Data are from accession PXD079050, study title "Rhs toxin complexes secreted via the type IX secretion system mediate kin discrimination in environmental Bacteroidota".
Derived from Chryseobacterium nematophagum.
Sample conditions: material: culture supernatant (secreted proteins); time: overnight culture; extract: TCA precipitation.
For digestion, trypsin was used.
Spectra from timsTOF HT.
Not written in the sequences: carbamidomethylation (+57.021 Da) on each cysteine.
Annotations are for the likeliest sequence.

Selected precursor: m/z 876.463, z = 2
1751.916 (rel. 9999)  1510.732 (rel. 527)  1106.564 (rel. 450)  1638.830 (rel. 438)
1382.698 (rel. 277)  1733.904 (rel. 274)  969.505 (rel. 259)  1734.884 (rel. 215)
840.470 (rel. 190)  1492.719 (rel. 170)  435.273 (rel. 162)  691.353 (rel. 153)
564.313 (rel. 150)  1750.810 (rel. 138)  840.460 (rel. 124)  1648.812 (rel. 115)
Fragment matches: 435.27 = y3 +FLR; 564.31 = y4 +E; 840.46 = y6 +YI; 969.51 = y7 +E; 1106.56 = y8 +H; 691.35 = y10²⁺ +FQ; 1510.73 = y11 +E; 1638.83 = y12 +K; 1492.72 = y11-H2O; 1751.92 = parent
ID: IKEFQHEYIEFLR
Assignment confidence: confident, 99%
Mods: none
Elemental formula: C83H122N20O22
Cleavages seen: 8 of 12
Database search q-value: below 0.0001
Protein match: ATP synthase subunit alpha (atpA, A0A3M7L6V7)
Residues: 478-490
Taxon: Chryseobacterium nematophagum
Residues whose order the peaks leave open: F4-Q5, Y8-I9, F11-R13